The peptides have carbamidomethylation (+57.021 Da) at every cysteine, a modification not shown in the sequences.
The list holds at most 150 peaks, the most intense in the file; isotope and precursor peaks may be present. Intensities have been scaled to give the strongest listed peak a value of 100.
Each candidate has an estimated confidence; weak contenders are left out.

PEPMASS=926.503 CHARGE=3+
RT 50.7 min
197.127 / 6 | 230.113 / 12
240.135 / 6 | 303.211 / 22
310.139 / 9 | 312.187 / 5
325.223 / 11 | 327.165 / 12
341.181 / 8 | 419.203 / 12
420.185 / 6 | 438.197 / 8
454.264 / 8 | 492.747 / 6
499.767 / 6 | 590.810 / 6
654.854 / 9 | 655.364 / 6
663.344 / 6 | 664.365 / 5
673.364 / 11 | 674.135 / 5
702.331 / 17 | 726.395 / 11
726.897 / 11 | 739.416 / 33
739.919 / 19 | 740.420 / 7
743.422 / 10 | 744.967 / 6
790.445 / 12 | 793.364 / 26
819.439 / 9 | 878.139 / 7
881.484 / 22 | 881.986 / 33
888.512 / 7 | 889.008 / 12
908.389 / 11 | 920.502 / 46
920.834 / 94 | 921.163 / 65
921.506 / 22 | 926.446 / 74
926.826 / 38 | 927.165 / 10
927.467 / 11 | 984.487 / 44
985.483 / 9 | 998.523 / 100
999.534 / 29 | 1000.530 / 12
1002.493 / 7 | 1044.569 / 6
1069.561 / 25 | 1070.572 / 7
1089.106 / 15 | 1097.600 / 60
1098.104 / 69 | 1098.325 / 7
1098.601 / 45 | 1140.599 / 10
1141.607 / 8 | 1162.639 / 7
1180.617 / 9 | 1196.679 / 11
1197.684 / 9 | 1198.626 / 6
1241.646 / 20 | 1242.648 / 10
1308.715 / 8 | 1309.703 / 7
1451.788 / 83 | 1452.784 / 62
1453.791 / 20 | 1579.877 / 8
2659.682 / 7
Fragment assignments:
303.211  y2
673.364  y6
998.523  y9
499.767  y9²⁺
1069.561  y10
1140.599  y11
1241.646  y12
1451.788  y14
726.395  y14²⁺
1579.877  y15
790.445  y15²⁺
888.512  y17²⁺
1097.600  y21²⁺
341.181  b6²⁺
1002.493  b9
1198.626  b11
819.439  b15²⁺
1180.617  b23²⁺
655.364  y6-H2O
1089.106  y21-NH3²⁺
310.139  b3-H2O
438.197  b4-H2O
663.344  b6-H2O
984.487  b9-H2O
492.747  b9-H2O²⁺
590.810  b11-H2O²⁺
1308.715  b12-H2O
654.854  b12-H2O²⁺
881.484  b17-H2O²⁺
881.986  b17-NH3²⁺
1044.569  b20-NH3²⁺
920.502  prec-H2O³⁺
920.834  prec-NH3³⁺
197.127  int. PV
230.113  int. TQ
240.135  int. AAP
325.223  int. PVK
327.165  int. PTQ
419.203  int. PSPH
454.264  int. PLTAA
726.897  y14²⁺+i
889.008  y17²⁺+i
921.163  prec-NH3³⁺+i
985.483  b9-H2O+i
999.534  y9+i
1000.530  y9+2i
1070.572  y10+i
1098.104  y21²⁺+i
1098.601  y21²⁺+2i
1141.607  y11+i
1242.648  y12+i
1452.784  y14+i
1453.791  y14+2i
Proposed sequence: EPTQKPSPHPVKPLTAAPVEASPDRK (confidence 0.90)
Modifications: none; Bonds covered: 12 of 25; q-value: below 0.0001; Observed mass: 2776.487 Da

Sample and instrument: The material is from Mus musculus. The sample: strain: Pkd1 flox/flox; Pax8rtTA; TetOCre; material: primary kidney cell culture; extract: anti-Anks3 immunoprecipitate, 75 kDa gel band. Proteins were subjected to digestion with trypsin. Analysis was carried out on Q Exactive Plus.